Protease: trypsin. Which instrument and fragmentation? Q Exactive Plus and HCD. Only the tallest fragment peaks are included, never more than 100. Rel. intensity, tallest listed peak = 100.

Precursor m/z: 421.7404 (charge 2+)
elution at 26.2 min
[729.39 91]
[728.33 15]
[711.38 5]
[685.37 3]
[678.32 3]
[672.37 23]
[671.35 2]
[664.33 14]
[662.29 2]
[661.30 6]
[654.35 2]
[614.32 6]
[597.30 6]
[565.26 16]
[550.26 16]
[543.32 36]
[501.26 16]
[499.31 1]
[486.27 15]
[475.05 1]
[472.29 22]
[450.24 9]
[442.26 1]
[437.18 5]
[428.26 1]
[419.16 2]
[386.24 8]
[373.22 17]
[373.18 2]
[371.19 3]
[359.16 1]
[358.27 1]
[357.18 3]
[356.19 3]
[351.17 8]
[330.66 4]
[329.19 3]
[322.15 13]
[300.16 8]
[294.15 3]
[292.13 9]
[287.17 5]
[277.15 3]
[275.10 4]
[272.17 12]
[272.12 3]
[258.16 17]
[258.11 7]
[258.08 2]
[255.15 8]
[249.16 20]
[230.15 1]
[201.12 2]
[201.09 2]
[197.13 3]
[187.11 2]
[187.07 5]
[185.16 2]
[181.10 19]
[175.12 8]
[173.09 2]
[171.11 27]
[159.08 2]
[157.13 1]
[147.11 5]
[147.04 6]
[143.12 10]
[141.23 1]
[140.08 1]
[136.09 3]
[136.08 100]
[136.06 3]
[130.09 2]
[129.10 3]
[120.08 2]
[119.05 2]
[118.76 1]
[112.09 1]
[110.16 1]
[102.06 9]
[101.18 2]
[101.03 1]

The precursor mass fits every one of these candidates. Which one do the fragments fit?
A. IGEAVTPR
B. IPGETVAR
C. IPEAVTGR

A

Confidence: very high, 99%
Labelled peaks: 729.39 -> y7 | 543.32 -> y5 | 171.11 -> b2 | 672.37 -> y6 | 472.29 -> y4 | 373.22 -> y3 | 272.17 -> y2 | 143.12 -> a2 | 102.06 -> E immonium | 175.12 -> y1 | 300.16 -> b3 | 255.15 -> y2-NH3 | 258.11 -> int(GEA) | 711.38 -> y7-H2O | 357.18 -> int(GEAV) | 356.19 -> y3-NH3 | 371.19 -> b4 | 654.35 -> y6-H2O | 112.09 -> R-NH3 immonium
Likely interfering peptide: IYDVGM(+15.99)K (2+, m/z 421.21): 147.11 -> y1 | 277.15 -> b2 | 294.15 -> y2 | 351.17 -> y3 | 450.24 -> y4 | 565.26 -> y5 | 728.33 -> y6